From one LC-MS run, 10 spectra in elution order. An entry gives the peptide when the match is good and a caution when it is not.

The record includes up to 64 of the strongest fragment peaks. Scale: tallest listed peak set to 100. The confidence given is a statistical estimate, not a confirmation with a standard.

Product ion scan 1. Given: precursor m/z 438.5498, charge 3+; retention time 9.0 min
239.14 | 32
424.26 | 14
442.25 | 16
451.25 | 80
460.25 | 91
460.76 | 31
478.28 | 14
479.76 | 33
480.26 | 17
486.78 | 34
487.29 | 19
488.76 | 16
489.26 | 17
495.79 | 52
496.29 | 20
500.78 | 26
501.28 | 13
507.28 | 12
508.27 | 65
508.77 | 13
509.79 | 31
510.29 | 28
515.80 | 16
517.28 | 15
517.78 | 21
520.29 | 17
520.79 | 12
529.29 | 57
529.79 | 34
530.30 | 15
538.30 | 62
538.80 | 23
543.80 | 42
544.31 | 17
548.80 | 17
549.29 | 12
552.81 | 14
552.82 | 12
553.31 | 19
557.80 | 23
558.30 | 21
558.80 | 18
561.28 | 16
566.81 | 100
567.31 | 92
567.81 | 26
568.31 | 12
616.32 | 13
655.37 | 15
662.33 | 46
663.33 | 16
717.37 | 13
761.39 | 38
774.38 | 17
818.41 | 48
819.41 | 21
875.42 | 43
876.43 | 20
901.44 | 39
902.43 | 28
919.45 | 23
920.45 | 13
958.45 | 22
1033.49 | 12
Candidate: EKTTRTSDVGGY
Match confidence: confident
Modifications: none
Species: Homo sapiens
Ion assignments:
239.14 → y2
510.29 → y5
478.28 → y9²⁺
616.32 → b5
717.37 → b6
919.45 → b8
509.79 → b9²⁺
538.30 → b10²⁺
566.81 → b11²⁺
442.25 → b4-H2O
460.25 → b4 or b8²⁺
920.45 → b8 iso1

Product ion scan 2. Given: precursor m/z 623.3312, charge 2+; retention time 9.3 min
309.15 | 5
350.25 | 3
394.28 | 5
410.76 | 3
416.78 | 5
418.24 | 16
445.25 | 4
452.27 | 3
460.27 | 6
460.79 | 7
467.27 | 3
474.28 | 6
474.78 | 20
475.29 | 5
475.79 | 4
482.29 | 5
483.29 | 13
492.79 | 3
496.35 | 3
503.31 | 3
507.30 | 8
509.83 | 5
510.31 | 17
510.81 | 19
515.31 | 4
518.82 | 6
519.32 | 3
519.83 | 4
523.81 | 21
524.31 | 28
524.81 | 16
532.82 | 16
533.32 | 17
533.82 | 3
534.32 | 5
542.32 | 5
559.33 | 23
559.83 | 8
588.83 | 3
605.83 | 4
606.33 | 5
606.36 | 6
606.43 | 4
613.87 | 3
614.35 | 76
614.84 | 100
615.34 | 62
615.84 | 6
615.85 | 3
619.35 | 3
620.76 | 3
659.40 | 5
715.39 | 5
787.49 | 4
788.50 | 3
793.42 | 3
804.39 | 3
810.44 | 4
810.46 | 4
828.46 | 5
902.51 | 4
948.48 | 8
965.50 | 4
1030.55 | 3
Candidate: QSQDKKIHVY
Match confidence: confident
Modifications: none
Species: Homo sapiens
Ion assignments:
418.24 → y3
659.40 → y5
787.49 → y6
902.51 → y7
1030.55 → y8
715.39 → b6
828.46 → b7
965.50 → b8
483.29 → b8²⁺
532.82 → b9²⁺
810.46 → b7-H2O
948.48 → b8-NH3
559.33 → y9²⁺ or a5
614.35 → precursor-H2O²⁺
788.50 → y6 iso1

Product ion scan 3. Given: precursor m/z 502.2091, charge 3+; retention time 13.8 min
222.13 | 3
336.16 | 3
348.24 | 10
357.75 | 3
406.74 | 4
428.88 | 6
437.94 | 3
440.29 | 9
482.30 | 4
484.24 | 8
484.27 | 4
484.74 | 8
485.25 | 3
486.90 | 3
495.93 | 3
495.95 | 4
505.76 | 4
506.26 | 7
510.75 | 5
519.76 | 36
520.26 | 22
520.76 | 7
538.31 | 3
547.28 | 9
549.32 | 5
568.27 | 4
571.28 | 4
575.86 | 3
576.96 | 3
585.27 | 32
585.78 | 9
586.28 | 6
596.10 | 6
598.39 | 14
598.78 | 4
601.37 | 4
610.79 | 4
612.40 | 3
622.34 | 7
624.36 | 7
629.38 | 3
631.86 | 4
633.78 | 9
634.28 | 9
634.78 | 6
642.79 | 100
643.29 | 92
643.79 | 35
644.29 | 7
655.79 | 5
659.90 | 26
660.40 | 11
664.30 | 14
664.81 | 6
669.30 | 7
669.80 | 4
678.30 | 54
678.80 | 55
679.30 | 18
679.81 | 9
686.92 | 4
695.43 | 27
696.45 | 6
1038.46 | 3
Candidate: HDKRDAEDAMDAM
Match confidence: probable
Modifications: none
Species: Homo sapiens
Ion assignments:
336.16 → y3
538.31 → y5
484.24 → b8²⁺
1038.46 → b9
519.76 → b9²⁺
585.27 → b10²⁺
642.79 → b11²⁺
678.30 → b12²⁺
633.78 → b11-H2O²⁺

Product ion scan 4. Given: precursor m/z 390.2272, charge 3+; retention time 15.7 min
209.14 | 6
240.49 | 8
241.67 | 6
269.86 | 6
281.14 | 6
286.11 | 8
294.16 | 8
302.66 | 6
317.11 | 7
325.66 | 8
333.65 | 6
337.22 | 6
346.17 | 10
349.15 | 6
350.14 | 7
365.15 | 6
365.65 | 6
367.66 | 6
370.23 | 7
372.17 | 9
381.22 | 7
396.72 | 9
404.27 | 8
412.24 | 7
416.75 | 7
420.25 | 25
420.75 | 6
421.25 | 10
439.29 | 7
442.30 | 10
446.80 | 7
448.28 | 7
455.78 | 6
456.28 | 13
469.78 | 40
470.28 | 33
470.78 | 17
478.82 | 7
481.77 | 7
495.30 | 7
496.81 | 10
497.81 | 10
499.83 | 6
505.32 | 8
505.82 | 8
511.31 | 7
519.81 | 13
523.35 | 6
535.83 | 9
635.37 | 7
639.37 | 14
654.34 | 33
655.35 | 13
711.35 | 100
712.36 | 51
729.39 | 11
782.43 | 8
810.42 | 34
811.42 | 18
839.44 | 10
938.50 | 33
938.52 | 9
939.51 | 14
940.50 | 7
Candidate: DIAGPSIRGALV
Match confidence: likely
Ion assignments:
654.34 → b7
810.42 → b8
938.50 → b10
469.78 → b10²⁺
396.72 → b8-H2O²⁺
655.35 → b7 iso1
811.42 → b8 iso1

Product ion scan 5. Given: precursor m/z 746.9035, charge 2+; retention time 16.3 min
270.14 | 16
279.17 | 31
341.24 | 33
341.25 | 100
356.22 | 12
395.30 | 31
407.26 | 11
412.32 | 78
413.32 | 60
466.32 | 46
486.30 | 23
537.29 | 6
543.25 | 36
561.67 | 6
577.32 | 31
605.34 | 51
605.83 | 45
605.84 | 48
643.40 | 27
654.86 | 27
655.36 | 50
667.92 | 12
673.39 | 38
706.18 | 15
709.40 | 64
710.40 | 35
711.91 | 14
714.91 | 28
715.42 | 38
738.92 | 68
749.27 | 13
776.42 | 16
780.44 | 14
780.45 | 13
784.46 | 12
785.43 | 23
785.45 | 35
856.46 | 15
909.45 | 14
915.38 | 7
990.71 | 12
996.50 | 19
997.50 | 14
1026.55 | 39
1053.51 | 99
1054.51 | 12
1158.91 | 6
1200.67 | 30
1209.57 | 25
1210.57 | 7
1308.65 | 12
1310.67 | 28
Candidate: ALVGVGSEASSKKLM(ox)
Match confidence: confident
Modifications: oxidation on M15
Species: Homo sapiens
Ion assignments:
279.17 → y2
407.26 → y3
709.40 → y6
780.44 → y7
909.45 → y8
996.50 → y9
1053.51 → y10
1209.57 → y12
1308.65 → y13
654.86 → y13²⁺
341.25 → b4
784.46 → b9
1310.67 → b14-NH3
412.32 → a5
605.34 → y12²⁺ or y5-NH3
710.40 → y6 iso1
997.50 → y9 iso1
1054.51 → y10 iso1
1210.57 → y12 iso1

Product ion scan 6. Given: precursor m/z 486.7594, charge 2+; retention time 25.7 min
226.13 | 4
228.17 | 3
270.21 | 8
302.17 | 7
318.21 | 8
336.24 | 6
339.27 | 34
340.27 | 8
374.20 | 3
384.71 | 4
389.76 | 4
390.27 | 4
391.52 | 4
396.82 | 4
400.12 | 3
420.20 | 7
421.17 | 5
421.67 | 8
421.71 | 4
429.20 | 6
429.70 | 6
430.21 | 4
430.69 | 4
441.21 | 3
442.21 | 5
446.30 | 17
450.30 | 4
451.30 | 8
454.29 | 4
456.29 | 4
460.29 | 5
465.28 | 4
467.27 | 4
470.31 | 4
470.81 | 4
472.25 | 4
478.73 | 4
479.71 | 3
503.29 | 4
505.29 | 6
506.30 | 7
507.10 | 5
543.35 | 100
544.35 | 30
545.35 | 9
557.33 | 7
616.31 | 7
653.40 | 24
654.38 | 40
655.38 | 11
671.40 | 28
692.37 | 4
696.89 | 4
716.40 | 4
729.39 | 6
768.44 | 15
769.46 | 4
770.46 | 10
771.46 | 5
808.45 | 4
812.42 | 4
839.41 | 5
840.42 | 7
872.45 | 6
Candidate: SDVQPKLW
Match confidence: confident
Modifications: none
Species: Homo sapiens
Ion assignments:
318.21 → y2
446.30 → y3
543.35 → y4
671.40 → y5
770.46 → y6
302.17 → b3
655.38 → b6
768.44 → b7
653.40 → y5-H2O
654.38 → y5-NH3
544.35 → y4 iso1
769.46 → b7 iso1
771.46 → y6 iso1

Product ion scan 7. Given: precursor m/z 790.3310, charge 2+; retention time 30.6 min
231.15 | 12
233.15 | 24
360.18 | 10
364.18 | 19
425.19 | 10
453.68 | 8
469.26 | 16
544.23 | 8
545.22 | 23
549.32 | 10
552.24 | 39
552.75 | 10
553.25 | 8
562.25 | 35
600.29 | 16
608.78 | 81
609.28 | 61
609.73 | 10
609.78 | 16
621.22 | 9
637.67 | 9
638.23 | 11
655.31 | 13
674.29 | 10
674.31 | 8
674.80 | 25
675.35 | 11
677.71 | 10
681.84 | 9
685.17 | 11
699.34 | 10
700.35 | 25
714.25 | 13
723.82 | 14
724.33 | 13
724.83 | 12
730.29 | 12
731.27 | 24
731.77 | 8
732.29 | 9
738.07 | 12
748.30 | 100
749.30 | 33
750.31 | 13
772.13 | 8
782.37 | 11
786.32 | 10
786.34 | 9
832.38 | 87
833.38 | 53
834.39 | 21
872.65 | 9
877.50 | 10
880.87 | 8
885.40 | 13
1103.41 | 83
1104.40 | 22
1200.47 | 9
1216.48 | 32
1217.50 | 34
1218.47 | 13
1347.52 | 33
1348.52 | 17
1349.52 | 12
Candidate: NFNGEGEPEELMVD
Match confidence: probable
Modifications: none
Species: Homo sapiens
Ion assignments:
233.15 → y2
364.18 → y3
832.38 → y7
562.25 → b5
748.30 → b7
1103.41 → b10
1216.48 → b11
1347.52 → b12
544.23 → b5-H2O
545.22 → b5-NH3
730.29 → b7-H2O
731.27 → b7-NH3
749.30 → b7 iso1
833.38 → y7 iso1
1104.40 → b10 iso1
1348.52 → b12 iso1

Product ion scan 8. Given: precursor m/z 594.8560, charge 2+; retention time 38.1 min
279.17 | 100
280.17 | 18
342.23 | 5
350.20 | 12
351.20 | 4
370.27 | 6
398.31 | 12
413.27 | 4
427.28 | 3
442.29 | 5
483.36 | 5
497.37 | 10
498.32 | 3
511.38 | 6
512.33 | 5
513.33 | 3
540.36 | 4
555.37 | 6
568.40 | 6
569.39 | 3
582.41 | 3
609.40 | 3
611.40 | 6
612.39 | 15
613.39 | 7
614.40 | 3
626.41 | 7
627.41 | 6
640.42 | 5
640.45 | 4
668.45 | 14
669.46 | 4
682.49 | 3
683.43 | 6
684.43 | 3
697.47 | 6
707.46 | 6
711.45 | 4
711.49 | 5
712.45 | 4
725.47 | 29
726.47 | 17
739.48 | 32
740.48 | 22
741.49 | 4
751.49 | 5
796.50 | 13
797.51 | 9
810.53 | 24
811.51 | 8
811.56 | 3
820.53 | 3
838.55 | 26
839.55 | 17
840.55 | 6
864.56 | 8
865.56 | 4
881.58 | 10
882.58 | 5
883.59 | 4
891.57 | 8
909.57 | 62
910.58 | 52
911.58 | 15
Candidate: LPSTVGLAGLLF at M+1
Match confidence: probable
Could also be: GIKVVDLLAPY at M+1, unlikely
Modifications: none
Species: Homo sapiens
Ion assignments for the leading candidate:
279.17 → y2
555.37 → b6
668.45 → b7
739.48 → b8
796.50 → b9
909.57 → b10
891.57 → b10-H2O
640.42 → a7
711.49 → a8
881.58 → a10
669.46 → b7 iso1
797.51 → b9 iso1

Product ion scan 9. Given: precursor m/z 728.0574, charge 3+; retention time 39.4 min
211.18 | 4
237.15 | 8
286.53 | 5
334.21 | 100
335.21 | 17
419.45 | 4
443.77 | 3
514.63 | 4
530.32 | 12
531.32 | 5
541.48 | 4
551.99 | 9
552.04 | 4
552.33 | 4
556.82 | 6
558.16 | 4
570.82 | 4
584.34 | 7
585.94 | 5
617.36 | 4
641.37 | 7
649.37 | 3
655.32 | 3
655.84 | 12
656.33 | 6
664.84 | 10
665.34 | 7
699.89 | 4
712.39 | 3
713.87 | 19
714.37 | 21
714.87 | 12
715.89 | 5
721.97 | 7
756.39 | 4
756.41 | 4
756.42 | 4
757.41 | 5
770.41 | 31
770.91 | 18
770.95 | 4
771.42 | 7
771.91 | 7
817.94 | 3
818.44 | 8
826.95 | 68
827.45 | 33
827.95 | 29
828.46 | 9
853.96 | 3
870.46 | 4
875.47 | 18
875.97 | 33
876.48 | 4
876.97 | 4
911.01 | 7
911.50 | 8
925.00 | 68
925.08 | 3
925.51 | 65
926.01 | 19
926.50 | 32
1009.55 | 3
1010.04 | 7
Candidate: YRHIADLAGNSEVILPVPAF
Match confidence: probable
Modifications: none
Ion assignments:
237.15 → y2
334.21 → y3
530.32 → y5
1010.04 → y19²⁺
641.37 → b5
713.87 → b13²⁺
770.41 → b14²⁺
826.95 → b15²⁺
551.99 → b15³⁺
875.47 → b16²⁺
925.00 → b17²⁺
552.33 → b4-H2O
531.32 → y5 iso1

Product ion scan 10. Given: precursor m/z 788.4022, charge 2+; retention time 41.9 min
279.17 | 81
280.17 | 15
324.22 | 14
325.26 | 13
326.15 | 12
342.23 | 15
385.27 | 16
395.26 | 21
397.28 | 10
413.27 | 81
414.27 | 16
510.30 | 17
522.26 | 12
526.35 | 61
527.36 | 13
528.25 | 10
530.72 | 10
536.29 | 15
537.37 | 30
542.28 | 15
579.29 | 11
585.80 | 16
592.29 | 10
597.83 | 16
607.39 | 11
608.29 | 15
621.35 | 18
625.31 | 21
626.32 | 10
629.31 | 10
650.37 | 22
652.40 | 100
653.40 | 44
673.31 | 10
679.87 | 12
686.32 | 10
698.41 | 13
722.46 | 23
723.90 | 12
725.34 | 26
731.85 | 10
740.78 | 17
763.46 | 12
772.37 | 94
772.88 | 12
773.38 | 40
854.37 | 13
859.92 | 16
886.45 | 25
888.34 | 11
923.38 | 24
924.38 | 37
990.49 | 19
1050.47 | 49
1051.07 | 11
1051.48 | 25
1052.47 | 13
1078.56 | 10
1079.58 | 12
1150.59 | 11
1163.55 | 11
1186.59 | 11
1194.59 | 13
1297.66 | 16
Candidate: EVIALPVEQGNFPY
Match confidence: confident
Modifications: none
Species: Homo sapiens
Ion assignments:
279.17 → y2
725.34 → y6
854.37 → y7
1050.47 → y9
1163.55 → y10
342.23 → b3
413.27 → b4
526.35 → b5
722.46 → b7
1150.59 → b11
1297.66 → b12
522.26 → y4-H2O
579.29 → y5-H2O
324.22 → b3-H2O
395.26 → b4-H2O
385.27 → a4
414.27 → b4 iso1
527.36 → b5 iso1

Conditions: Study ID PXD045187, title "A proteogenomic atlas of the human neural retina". Source organism: Homo sapiens. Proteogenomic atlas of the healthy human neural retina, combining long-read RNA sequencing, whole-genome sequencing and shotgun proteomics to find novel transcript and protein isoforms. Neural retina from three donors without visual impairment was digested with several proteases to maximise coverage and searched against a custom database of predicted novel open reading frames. Sample conditions: material: neural retina; clinical group: healthy (no visual impairment). The proteins were cleaved with chymotrypsin. Source instrument: timsTOF Pro 2. The fragment scans are low resolution (about ±0.5 m/z).